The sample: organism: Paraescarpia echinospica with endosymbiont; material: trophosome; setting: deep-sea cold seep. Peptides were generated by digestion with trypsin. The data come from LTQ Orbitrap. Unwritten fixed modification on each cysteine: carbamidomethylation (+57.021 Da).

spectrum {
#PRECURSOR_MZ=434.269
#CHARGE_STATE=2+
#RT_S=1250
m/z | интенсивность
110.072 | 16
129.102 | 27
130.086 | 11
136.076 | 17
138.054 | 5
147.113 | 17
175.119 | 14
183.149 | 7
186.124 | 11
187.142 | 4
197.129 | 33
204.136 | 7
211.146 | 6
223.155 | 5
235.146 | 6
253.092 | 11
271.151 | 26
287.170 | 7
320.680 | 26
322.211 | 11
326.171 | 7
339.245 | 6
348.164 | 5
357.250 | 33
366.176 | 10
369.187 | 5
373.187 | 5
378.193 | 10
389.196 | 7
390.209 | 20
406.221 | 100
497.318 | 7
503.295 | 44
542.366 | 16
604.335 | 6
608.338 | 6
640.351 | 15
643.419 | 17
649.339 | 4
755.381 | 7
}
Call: (pyro)-QITGKPIK (confidence 0.99)
Precursor neutral mass: 866.523 Da
Assigned peaks: 129.102 (y1-H2O) | 130.086 (y1-NH3) | 147.113 (y1) | 197.129 (a2) | 287.170 (int(TGK)) | 322.211 (y6^2+) | 326.171 (b3) | 357.250 (y3) | 542.366 (y5) | 608.338 (b6) | 643.419 (y6)